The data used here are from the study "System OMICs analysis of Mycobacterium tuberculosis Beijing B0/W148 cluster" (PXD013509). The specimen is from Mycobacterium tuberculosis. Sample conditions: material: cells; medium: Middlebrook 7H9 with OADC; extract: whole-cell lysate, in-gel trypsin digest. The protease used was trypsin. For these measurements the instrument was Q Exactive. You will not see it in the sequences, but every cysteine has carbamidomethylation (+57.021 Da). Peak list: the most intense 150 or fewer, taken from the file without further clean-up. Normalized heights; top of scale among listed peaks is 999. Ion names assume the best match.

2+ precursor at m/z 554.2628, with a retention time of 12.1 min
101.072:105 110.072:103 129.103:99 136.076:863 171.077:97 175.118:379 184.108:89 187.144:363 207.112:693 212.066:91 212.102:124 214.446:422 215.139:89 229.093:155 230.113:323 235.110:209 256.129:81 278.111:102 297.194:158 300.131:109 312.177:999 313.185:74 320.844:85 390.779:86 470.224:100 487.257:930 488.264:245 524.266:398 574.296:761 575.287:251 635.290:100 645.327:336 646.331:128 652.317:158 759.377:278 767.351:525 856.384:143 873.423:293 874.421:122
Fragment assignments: y1 (175.118), y5 (487.257), y6 (574.296), y7 (645.327), y8 (759.377), y9 (873.423), b2 (235.110), y9-NH3 (856.384), a2 (207.112), internal-NN (229.093), internal-ASP (256.129), internal-NNA (300.131), imm(Y) (136.076), y5 isotope (488.264), y7 isotope (646.331), y9 isotope (874.421)
Possible sequences:
1. AYNNASPASGR (0.99)
Theoretical neutral mass: 1106.5105 Da; Precursor error: +0.5 ppm; Bonds covered: 6 of 10; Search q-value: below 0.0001; Protein match: Transcription termination factor Rho (rho, P9WHF3); Location: 448-458; Species: Mycobacterium tuberculosis; Order taken from the database: A1-Y2, P7-G10